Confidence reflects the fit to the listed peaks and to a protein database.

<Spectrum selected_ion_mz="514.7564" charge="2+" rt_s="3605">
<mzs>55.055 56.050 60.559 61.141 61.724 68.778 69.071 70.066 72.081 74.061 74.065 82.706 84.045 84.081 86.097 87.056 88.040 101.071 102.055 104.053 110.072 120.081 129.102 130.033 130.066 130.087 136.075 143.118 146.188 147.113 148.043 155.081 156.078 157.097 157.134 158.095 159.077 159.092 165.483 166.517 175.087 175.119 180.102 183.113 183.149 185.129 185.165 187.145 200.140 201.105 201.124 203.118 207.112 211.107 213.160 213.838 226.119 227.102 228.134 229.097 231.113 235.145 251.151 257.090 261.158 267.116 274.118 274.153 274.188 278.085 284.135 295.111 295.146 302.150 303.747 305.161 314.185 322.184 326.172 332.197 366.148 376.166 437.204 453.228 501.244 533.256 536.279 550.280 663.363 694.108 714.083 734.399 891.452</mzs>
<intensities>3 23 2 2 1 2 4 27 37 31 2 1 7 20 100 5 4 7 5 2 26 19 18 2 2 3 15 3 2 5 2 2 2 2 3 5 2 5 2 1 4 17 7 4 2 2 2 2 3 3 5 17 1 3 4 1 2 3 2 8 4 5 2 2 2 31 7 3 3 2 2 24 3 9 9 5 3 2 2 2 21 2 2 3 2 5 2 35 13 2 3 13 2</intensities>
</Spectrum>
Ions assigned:
| m/z | ion |
|---|---|
| 175.119 | y1 |
| 322.184 | y2 |
| 453.228 | y3 |
| 550.280 | y4 |
| 663.363 | y5 |
| 734.399 | y6 |
| 295.111 | b2 |
| 366.148 | b3 |
| 158.095 | y1-NH3 |
| 305.161 | y2-NH3 |
| 533.256 | y4-NH3 |
| 231.113 | b2-CH4SO |
| 302.150 | b3-CH4SO |
| 267.116 | a2 |
| 157.134 | AL-CO internal |
| 185.129 | AL internal |
| 332.197 | FAL internal |
| 376.166 | PMF internal |
| 70.066 | Imm-P |
| 86.097 | Imm-L/I |
| 104.053 | Imm-M |
| 120.081 | Imm-F |
Proposed peptide: M[Oxidation]FALPMFR
P(correct): 0.99
Close rivals: none
Molecular formula: C48H73N11O10S2
Explained intensity: 47%
Taxon: Fructobacillus tropaeoli

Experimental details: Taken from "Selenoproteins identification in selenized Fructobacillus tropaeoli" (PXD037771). The origin of the sample is Fructobacillus tropaeoli. Recorded for this sample: strain: CRL 2034; material: cell-free extract; medium: MRSf; time: 24 h growth; extract: size-exclusion chromatography selenium peak fraction, trypsin digest. Digestion protease: trypsin. MS2 spectra: HCD, acquired on Q Exactive HF.